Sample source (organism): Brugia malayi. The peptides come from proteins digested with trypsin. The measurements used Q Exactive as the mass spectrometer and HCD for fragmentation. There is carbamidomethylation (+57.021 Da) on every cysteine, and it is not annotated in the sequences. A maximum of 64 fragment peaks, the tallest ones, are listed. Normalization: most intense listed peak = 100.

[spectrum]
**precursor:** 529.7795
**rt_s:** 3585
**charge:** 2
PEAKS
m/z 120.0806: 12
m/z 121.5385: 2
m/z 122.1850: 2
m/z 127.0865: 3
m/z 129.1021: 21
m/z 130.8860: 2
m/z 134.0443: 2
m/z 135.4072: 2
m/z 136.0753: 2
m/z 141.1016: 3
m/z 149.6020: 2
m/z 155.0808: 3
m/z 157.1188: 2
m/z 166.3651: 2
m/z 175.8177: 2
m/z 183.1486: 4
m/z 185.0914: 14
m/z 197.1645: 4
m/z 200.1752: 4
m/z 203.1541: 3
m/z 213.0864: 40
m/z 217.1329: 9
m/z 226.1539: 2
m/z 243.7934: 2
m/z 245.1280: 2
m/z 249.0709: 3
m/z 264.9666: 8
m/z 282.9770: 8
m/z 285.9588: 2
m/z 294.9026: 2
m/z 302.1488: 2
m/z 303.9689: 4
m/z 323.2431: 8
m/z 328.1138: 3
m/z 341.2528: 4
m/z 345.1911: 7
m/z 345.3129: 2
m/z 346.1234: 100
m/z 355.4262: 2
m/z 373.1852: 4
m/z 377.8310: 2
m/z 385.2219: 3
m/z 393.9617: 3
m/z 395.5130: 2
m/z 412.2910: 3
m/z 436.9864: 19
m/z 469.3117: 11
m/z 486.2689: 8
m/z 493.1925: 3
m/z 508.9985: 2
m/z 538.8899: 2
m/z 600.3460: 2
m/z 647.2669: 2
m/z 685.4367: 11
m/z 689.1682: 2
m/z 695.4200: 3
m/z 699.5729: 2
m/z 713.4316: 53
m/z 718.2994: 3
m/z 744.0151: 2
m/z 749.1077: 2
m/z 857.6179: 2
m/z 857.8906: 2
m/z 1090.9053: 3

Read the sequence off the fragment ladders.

The precursor at m/z 529.7795 with charge 2+ has a neutral mass of 1057.544 Da.

y series from the C-terminal end, starting value H2O + H+ (19.018):
y1 134.0443: +115.0265 = D
y2 249.0709: +115.0266 = D
y3 346.1234: +97.0525 = P
y4 493.1925: +147.0691 = F
y6 647.2669: +154.0744 = a gap (could be G + P, in either order)
y7 718.2994: +71.0325 = A
From the last y ion to the intact peptide (MH+): 340.25 = a gap (residues unknown)

b series read N-terminus first; origin at a proton (1.007):
b ion 341.2528: +340.2455 = a gap (residues unknown)
b ion 412.2910: +71.0382 = A
b ion 469.3117: +57.0207 = G
b ion 713.4316: +244.1199 = a gap (could be F + P, or L/I + M, in either order)
Going from the last b ion to the whole peptide (MH+ minus water): 327.11 = a gap (residues unknown)

Joining the ladders at b 469.3117 and y 493.1925: 97.05 = P

So far the sequence reads <gap 340.2455>AGPFPDD, with masses in place of the unread parts.

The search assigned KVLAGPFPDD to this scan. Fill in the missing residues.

340.2455 = KVL (calculated 340.247)
Total: 1057.544 Da calculated, 1057.544 Da from the precursor.

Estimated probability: 99%
Peaks accounted for:
134.0443 → y1
249.0709 → y2
346.1234 → y3
493.1925 → y4
647.2669 → y6
718.2994 → y7
341.2528 → b3
412.2910 → b4
469.3117 → b5
713.4316 → b7
328.1138 → y3-H2O
323.2431 → b3-H2O
226.1539 → b5-H2O^2+
695.4200 → b7-H2O
200.1752 → a2
685.4367 → a7
127.0865 → GP-CO internal
155.0808 → GP internal
185.0914 → PD-CO internal
213.0864 → PD internal
217.1329 → PF-CO internal
245.1280 → PF internal
302.1488 → GPF internal
373.1852 → AGPF internal
120.0806 → immonium F